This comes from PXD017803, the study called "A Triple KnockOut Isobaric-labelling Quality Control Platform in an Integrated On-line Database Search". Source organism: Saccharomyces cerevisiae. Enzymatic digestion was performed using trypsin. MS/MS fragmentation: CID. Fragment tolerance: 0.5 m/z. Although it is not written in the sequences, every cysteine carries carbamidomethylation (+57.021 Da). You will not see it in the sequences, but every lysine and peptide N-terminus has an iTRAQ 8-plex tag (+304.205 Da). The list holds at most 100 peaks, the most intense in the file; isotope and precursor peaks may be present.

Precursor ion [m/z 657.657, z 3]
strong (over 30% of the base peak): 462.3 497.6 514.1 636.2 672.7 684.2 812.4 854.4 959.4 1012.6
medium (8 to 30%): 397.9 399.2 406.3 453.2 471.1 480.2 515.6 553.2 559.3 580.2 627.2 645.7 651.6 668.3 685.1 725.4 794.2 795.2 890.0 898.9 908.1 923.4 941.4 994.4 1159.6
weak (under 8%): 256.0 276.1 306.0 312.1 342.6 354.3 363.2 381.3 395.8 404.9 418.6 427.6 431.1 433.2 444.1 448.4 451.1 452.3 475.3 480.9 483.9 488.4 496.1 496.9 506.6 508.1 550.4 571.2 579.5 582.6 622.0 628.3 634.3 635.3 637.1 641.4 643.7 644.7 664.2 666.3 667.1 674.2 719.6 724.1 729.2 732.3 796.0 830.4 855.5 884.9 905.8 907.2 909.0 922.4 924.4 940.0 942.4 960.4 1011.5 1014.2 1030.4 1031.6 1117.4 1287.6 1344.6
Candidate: TFDGESAFQGIDSHR
Confidence: 0.99
Modified residues: only the fixed ones
Formula: C78[13C]7H127N24[15N]O29
Observed mass: 1969.949 Da
Order not fixed by the main ion series: none
Fragment assignments: 684.2 -> y6; 1012.6 -> b7; 497.6 -> b7-18^2; 812.4 -> y7; 959.4 -> y8; 514.1 -> y4; 672.7 -> b10^2; 854.4 -> b5; 668.3 -> b3; 685.1 -> y6 iso1; 923.4 -> b6-18; 399.2 -> y3; 480.2 -> y8^2; 941.4 -> b6; 559.3 -> y10^2; 627.2 -> y5; 471.1 -> y8-18^2 or b6^2; 725.4 -> b4; 553.2 -> b2; 406.3 -> b1; 397.9 -> y7-18^2; 1159.6 -> b8; 580.2 -> b8^2; 515.6 -> y9^2; 898.9 -> b14^2; 890.0 -> b14-18^2; 994.4 -> b7-18; 924.4 -> b6-18 iso1; 960.4 -> y8 iso1; 1287.6 -> b9; 1117.4 -> y10; 312.1 -> y2; 1030.4 -> y9; 942.4 -> b6 iso1; 1344.6 -> b10; 666.3 -> y6-18; 628.3 -> y5 iso1; 855.5 -> b5 iso1; 1031.6 -> y9 iso1